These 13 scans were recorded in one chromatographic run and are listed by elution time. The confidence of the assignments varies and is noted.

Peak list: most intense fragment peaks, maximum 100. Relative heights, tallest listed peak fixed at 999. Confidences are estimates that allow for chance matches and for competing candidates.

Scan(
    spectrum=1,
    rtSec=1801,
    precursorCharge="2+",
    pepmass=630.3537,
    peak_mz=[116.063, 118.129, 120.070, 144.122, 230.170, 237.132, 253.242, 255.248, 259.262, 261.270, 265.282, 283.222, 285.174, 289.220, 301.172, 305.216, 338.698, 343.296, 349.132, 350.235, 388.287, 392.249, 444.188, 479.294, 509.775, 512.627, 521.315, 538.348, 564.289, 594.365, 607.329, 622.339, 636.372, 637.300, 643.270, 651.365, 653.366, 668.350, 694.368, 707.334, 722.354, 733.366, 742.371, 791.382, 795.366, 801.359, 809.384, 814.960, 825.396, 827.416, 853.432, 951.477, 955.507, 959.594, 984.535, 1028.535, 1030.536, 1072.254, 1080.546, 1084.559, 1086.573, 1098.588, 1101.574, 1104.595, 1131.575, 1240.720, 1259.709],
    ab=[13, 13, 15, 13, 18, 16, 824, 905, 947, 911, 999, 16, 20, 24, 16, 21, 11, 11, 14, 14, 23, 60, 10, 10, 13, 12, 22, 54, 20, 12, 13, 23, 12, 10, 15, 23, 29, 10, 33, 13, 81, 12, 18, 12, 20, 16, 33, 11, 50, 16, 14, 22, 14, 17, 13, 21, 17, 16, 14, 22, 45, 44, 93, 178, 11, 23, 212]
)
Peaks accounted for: no assignments
Possible sequences: none found

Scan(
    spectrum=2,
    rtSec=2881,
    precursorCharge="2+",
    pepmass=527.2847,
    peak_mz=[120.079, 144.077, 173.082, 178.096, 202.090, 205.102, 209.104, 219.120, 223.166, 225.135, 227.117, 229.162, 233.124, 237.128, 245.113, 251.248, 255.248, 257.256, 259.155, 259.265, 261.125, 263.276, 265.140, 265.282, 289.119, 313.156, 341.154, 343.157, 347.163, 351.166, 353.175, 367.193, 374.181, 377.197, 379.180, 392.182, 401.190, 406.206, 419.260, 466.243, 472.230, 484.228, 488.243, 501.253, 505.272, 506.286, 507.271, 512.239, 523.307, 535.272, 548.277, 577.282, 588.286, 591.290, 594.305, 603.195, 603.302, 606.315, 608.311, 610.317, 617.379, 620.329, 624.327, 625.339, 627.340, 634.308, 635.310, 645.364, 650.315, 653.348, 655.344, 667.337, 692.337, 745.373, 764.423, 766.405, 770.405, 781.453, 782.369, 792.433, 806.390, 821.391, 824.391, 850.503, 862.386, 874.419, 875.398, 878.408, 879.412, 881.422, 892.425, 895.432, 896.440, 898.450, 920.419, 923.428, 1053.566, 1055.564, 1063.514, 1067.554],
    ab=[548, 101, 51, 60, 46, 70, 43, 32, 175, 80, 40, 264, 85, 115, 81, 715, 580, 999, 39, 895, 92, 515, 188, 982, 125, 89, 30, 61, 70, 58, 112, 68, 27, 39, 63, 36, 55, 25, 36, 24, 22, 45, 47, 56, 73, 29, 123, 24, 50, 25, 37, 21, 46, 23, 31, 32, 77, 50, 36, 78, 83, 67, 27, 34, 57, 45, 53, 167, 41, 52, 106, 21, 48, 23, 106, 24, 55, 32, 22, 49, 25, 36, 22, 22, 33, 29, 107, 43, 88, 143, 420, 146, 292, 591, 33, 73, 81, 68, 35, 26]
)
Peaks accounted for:
245.113 → y2 +PE
392.182 → y3 +F
548.277 → y4 +R
635.310 → y5 +S
692.337 → y6 +G
419.260 → b2 +[TMTpro]-GG
506.286 → b3 +S
645.364 → b4-NH3
792.433 → b5-NH3
1053.566 → parent
120.079 → imm(F)
Possible sequences: {"[TMTpro]-GGSRFPE": 0.60}

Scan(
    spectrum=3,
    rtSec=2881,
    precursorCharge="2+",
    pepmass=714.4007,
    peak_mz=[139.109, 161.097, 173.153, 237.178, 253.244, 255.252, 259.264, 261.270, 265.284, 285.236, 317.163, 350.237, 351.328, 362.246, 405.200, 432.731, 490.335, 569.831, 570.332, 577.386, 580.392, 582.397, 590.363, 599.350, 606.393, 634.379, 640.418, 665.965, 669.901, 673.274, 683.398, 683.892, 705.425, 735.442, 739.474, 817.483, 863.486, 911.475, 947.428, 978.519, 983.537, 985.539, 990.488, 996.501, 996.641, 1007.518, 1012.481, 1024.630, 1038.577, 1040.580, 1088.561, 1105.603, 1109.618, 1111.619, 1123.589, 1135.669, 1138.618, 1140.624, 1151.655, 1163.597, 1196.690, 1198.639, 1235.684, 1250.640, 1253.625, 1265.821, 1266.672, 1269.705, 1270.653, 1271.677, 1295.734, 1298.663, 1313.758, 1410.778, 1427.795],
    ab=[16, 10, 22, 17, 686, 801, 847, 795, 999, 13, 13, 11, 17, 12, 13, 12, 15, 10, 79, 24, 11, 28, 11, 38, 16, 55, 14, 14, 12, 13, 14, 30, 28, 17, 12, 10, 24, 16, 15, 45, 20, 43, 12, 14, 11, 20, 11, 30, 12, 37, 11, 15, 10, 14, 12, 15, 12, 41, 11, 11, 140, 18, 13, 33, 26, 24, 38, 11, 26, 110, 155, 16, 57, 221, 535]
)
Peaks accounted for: no assignments
Possible sequences: no confident match

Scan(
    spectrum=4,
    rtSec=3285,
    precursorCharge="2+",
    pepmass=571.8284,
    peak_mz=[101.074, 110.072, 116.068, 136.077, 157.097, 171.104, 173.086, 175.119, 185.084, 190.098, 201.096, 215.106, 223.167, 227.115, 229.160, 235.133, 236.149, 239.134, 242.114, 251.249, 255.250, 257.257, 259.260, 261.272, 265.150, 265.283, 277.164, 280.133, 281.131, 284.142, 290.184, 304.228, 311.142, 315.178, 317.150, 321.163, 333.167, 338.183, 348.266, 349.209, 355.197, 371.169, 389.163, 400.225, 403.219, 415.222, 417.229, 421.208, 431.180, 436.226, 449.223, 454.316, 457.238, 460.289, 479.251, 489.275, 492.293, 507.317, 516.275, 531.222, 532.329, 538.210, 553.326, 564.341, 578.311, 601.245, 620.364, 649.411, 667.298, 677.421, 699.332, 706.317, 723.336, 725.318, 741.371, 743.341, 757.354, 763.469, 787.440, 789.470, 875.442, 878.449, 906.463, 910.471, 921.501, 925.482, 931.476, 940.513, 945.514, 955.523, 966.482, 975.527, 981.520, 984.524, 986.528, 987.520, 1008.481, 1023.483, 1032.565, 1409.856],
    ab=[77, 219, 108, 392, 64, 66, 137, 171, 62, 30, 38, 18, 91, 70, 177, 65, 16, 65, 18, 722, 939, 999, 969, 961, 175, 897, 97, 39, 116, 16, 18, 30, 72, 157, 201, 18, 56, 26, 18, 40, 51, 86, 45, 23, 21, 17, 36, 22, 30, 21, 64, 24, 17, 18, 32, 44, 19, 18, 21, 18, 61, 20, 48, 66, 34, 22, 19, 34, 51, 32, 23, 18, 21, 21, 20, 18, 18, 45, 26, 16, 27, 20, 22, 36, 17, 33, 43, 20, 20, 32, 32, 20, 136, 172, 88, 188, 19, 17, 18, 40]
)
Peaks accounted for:
175.119 → y1 +R
338.183 → y2 +Y
507.317 → b2 +[TMTpro]-TT
564.341 → b3 +G
677.421 → b4 +L
321.163 → y2-NH3
449.223 → y3-NH3
136.077 → imm(Y)
Possible sequences: {"[TMTpro]-TTGLQYR": 0.45}

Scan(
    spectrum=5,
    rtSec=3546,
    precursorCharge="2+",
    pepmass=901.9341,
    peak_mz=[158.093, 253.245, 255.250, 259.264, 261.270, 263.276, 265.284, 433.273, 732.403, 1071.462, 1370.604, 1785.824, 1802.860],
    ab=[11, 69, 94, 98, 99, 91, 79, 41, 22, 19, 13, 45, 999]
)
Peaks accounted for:
1071.462 → y10
1370.604 → y13 +PMA
433.273 → b1 +[TMTpro]-Q
732.403 → b4 +PMA
158.093 → y1-NH3
1802.860 → parent
Possible sequences: {"[TMTpro]-QPMAPNPC[Carbamidomethyl]EANGGR": 0.60}

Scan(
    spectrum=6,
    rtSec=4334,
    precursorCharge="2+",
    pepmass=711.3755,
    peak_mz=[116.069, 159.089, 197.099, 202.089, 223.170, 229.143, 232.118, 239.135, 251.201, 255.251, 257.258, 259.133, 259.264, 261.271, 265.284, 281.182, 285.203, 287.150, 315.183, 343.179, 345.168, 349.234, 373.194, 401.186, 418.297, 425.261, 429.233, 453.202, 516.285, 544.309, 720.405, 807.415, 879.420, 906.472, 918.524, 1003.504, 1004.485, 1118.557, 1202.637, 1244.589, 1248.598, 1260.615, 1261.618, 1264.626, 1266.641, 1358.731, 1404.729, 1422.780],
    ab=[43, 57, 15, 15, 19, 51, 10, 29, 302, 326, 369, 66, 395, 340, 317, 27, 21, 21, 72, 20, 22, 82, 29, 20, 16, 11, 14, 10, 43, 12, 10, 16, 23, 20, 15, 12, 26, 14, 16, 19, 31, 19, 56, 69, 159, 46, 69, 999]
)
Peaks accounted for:
516.285 → y5
418.297 → b1 +[TMTpro]-L
906.472 → b5
343.179 → y3-NH3
Possible sequences: {"[TMTpro]-LC[Carbamidomethyl]VNDVGGQR": 0.25}

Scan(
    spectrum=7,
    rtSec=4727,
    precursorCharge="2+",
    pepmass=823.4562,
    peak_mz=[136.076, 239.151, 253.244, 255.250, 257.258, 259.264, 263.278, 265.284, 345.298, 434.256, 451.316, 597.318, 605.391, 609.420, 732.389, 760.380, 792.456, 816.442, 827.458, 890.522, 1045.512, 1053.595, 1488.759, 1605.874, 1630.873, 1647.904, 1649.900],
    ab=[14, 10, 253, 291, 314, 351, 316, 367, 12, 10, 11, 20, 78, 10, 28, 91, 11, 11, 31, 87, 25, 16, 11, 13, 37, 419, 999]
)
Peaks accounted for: no assignments
Possible sequences: no confident match

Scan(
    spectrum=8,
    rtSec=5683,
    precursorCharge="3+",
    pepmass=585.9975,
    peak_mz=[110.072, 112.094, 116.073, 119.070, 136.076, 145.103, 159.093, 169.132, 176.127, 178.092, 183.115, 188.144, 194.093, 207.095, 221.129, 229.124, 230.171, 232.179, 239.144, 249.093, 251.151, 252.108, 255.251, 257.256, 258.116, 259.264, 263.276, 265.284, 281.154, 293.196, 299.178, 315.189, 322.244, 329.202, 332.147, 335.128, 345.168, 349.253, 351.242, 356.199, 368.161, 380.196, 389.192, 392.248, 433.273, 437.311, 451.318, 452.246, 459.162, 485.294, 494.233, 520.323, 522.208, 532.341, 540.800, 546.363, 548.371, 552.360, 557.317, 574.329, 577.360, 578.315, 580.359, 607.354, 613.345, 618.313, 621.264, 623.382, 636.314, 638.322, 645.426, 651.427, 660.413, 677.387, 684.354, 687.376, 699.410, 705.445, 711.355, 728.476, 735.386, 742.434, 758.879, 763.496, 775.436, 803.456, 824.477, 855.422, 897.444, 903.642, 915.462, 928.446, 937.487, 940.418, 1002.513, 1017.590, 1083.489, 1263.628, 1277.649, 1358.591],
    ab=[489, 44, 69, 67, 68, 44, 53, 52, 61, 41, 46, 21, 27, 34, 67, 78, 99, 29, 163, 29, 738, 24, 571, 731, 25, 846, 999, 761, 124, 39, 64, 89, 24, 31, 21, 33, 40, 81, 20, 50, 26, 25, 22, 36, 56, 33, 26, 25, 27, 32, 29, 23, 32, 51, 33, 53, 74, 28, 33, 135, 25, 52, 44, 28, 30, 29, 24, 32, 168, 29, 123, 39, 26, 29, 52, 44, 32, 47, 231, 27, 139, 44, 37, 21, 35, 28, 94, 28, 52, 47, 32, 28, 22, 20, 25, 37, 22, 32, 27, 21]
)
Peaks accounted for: no assignments
Possible sequences: no confident match

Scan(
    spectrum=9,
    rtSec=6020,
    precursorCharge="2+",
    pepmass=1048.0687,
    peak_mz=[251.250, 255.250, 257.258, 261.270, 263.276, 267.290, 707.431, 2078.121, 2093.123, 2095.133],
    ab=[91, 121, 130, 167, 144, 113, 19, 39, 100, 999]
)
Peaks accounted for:
707.431 → y3 +QQK[TMTpro]
2095.133 → parent
Possible sequences: {"[TMTpro]-QQPDMELEIQQK[TMTpro]": 0.60}

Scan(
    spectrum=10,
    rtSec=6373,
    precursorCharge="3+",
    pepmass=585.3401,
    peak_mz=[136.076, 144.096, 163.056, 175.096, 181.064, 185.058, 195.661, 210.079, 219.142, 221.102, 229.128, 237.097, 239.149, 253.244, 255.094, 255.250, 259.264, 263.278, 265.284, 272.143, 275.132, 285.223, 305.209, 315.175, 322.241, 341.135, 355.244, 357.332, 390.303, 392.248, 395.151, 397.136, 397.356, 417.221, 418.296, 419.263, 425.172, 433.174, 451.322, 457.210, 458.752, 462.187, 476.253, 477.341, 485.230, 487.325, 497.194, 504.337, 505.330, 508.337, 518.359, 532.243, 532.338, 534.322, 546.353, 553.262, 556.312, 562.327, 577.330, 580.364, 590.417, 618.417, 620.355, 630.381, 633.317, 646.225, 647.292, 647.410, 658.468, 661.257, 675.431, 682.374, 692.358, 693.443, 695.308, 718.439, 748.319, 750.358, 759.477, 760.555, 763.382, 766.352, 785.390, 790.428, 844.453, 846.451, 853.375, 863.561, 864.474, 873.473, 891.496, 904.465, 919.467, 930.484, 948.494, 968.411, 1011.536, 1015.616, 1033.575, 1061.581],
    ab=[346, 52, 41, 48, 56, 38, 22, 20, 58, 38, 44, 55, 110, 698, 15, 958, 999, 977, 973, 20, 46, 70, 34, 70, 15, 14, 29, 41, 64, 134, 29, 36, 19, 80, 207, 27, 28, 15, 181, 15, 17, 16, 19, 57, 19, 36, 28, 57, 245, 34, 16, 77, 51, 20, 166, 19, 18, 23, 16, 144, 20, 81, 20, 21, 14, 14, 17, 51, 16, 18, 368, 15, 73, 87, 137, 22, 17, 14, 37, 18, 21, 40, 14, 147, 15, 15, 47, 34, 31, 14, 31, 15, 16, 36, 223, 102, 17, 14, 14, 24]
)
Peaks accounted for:
451.322 → y1 +K[TMTpro]
580.364 → y2 +E
693.443 → y3 +L
863.561 → y5 +GI
418.296 → b1 +[TMTpro]-I
546.353 → b2 +Q
790.428 → b4 +ED
948.494 → b6 +TG
1061.581 → b7 +I
675.431 → y3-H2O
873.473 → b5-H2O
930.484 → b6-H2O
390.303 → a1
518.359 → a2
647.410 → a3
Possible sequences: {"[TMTpro]-IQEDTGILEK[TMTpro]": 0.90}
Chemical formula: C65[13C]14H134N14[15N]4O25
Intensity explained: 18%
Cleavages seen: 8 of 9

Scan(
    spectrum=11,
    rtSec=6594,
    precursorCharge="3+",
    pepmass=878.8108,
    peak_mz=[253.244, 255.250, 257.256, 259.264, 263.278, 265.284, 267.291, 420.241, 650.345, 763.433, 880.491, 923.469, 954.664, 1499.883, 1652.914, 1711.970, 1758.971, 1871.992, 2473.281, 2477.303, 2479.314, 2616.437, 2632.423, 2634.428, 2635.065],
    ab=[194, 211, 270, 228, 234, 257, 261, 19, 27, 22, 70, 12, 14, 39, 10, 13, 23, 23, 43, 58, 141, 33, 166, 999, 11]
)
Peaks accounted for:
954.664 → y3 +AK[TMTpro]K[TMTpro]
1499.883 → y8
1711.970 → y10 +PD
1871.992 → y11 +C[Carbamidomethyl]
420.241 → b1 +[TMTpro]-D
650.345 → b3 +VM
763.433 → b4 +I
923.469 → b5 +C[Carbamidomethyl]
2634.428 → parent
Possible sequences: {"[TMTpro]-DVMIC[Carbamidomethyl]PDTSLEDAK[TMTpro]K[TMTpro]": 0.90}
Chemical formula: C95[13C]21H195N21[15N]6O36S2
Intensity explained: 35%
Cleavages seen: 6 of 14
Protein: protein deglycase (Park7, G3IEU2)
Species: Cricetulus griseus

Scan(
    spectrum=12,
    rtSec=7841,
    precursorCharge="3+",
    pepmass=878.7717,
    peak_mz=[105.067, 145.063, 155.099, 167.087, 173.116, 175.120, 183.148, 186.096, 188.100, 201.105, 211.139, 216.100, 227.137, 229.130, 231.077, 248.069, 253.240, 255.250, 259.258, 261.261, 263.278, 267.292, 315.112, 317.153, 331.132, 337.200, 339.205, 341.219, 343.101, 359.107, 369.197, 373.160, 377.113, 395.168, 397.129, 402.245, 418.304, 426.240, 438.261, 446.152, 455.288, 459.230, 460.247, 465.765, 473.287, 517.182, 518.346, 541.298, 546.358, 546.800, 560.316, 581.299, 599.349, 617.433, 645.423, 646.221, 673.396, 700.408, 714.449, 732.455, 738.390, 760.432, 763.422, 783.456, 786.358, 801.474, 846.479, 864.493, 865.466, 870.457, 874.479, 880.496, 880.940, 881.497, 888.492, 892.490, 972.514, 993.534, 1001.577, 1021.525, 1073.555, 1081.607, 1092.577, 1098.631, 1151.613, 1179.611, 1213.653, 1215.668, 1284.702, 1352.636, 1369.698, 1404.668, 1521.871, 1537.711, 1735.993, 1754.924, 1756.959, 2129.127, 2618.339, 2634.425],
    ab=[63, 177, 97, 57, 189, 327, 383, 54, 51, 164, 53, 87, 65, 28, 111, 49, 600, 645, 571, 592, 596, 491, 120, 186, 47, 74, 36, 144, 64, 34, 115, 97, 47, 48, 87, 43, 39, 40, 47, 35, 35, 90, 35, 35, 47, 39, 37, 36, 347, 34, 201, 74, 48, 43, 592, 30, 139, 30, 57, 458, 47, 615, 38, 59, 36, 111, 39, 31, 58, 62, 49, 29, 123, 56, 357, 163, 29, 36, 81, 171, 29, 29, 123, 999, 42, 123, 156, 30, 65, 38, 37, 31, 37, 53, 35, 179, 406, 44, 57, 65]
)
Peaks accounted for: no assignments
Possible sequences: no peptide assigned
Seems to contain ions of: [TMTpro]-LQVSC[Carbamidomethyl]EASGDADPLQSLSAGVAR, 3+, precursor 879.12. Ions: y1 175.120, y4 402.245, b2 546.358, y6 560.316, b3 645.423, y7 673.396, b4 732.455, y8 760.432, y9 888.492, b5 892.490, y10 1001.577, b6 1021.525, y11 1098.631, y12 1213.653, b12 1537.711

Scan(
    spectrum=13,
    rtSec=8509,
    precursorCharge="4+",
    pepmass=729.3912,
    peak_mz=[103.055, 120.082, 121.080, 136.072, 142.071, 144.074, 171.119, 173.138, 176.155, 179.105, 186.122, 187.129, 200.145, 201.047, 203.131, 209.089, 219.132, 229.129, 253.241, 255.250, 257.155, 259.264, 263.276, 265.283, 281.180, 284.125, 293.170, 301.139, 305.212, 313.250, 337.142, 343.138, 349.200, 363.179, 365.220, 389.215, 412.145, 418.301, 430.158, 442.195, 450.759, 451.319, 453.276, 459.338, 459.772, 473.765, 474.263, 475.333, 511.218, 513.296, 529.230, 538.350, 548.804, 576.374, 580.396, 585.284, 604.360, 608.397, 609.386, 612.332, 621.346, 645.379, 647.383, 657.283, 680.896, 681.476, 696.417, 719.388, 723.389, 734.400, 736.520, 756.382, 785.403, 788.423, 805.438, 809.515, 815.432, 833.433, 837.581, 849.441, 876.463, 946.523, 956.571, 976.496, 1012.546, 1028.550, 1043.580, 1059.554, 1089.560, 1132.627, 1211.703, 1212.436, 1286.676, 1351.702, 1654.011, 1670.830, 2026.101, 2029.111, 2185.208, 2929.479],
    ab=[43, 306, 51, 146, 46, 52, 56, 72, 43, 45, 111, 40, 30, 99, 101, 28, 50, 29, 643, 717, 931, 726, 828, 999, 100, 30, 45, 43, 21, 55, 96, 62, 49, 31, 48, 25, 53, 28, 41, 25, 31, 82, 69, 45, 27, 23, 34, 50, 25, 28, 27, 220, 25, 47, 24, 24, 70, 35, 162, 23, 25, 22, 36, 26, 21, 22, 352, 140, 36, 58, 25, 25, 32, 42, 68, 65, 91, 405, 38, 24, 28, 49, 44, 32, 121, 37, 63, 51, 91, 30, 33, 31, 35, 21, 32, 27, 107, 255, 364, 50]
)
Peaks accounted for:
451.319 → y1 +K[TMTpro]
538.350 → y2 +S
696.417 → y4 +TG
946.523 → y6 +SY
473.765 → y6 2+
1043.580 → y7 +P
349.200 → b4 2+
1028.550 → b18 2+
734.400 → y11-NH3 2+
305.212 → cleaved tag
Possible sequences: {"[TMTpro]-SPAHQGLPSPPGTPRSPSYTGSK[TMTpro]": 0.25}

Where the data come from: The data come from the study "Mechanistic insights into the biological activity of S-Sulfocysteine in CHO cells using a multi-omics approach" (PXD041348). Species: Cricetulus griseus. Sample details: run type: fraction series; strain: CHO-K1 GS; material: cells; extract: tryptic peptides, high pH reversed-phase fraction; fraction: fraction 2. Proteolysis: trypsin. Spectra were acquired on timsTOF Pro.